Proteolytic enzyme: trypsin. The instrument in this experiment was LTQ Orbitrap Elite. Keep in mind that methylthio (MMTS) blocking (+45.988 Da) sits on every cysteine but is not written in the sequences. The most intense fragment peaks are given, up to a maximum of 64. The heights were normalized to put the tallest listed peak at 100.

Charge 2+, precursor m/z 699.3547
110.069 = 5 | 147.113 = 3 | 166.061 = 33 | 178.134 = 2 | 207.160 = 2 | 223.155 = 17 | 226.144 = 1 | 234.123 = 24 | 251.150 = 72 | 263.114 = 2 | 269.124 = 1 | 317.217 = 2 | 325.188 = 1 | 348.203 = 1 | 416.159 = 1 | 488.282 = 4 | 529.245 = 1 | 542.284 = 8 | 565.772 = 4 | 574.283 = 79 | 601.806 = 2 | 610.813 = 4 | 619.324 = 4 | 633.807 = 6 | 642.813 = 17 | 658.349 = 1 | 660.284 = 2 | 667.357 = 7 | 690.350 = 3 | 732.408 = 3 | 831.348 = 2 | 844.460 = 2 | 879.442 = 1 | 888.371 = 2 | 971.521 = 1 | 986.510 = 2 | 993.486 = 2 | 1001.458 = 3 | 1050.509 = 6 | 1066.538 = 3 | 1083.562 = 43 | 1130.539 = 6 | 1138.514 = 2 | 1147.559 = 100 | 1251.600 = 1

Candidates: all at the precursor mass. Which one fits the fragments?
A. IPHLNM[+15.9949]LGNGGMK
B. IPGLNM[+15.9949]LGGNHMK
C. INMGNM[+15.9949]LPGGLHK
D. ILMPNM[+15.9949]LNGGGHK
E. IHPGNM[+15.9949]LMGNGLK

The answer is E.

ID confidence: firm, 99%
Identified fragments:
147.113 y1
223.155 a2
251.150 b2
269.124 internal-PGN
317.217 y3
348.203 b3
416.159 internal-PGNM[+15.9949]
488.282 y5
529.245 internal-PGNM[+15.9949]L
542.284 y11-CH4SO++
565.772 y11-NH3++
574.283 y11++
610.813 y12-CH4SO++
619.324 y6
642.813 y12++
660.284 internal-PGNM[+15.9949]LM
667.357 precursor-CH4SO++
690.350 precursor-H2O++
732.408 y7
879.442 y8
986.510 y10-CH4SO
993.486 y9
1050.509 y10
1083.562 y11-CH4SO
1130.539 y11-NH3
1138.514 b11
1147.559 y11
1251.600 b12